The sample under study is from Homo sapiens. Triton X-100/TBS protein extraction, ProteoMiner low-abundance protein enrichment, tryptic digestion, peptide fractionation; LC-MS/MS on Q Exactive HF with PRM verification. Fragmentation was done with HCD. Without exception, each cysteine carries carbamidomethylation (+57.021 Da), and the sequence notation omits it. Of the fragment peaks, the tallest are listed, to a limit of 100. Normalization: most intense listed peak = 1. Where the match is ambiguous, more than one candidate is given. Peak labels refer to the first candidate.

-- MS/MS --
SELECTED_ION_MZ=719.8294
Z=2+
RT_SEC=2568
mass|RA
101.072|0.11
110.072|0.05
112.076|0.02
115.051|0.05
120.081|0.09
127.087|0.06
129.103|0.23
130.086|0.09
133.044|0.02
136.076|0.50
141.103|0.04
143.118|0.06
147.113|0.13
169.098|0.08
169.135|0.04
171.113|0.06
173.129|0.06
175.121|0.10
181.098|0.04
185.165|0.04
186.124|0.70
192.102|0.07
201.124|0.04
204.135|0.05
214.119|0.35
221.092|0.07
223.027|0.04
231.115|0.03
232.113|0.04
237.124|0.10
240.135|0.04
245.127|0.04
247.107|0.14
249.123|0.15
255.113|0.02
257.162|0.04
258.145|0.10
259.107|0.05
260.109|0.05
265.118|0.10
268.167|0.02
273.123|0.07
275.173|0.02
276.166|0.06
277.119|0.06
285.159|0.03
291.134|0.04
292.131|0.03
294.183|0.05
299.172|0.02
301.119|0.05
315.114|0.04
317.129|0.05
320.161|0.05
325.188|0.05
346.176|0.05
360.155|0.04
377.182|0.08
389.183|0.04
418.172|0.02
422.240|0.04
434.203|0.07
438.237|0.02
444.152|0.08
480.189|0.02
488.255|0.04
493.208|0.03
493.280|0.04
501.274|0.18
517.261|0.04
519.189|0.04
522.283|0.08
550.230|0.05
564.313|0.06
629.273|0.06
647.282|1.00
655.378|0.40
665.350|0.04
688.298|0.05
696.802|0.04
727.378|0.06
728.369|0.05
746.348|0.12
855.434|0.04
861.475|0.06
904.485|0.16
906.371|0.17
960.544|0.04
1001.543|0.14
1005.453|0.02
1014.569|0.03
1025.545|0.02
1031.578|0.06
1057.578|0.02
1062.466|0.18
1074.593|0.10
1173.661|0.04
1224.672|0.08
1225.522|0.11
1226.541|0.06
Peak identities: 147.113: y(1) +K, 204.135: y(2) +G, 493.208: y(4) +CE, 550.230: y(5) +G, 647.282: y(6) +P, 746.348: y(7) +V, 906.371: y(8) +C, 1005.453: y(9) +V, 1062.466: y(10) +G, 1225.522: y(11) +Y, 214.119: b(2) +NV, 377.182: b(3) +Y, 434.203: b(4) +G, 129.103: y(1)-H2O, 130.086: y(1)-NH3, 629.273: y(6)-H2O, 360.155: b(3)-NH3, 186.124: a(2), 221.092: internal-YG, 232.113: internal-VC-CO, 260.109: internal-VC, 315.114: internal-PGC, 317.129: internal-GVC, 320.161: internal-VYG, 444.152: internal-PGCE, 480.189: internal-YGVC, 133.044: immonium C(cam), 136.076: immonium Y
Leading candidate: NVYGVCVPGCEGK [very high, 99%]
Modifications: only the fixed ones; Species: Homo sapiens; Neutral mass: 1437.644 Da; Residues the ladder does not order: N1-V2, C10-E11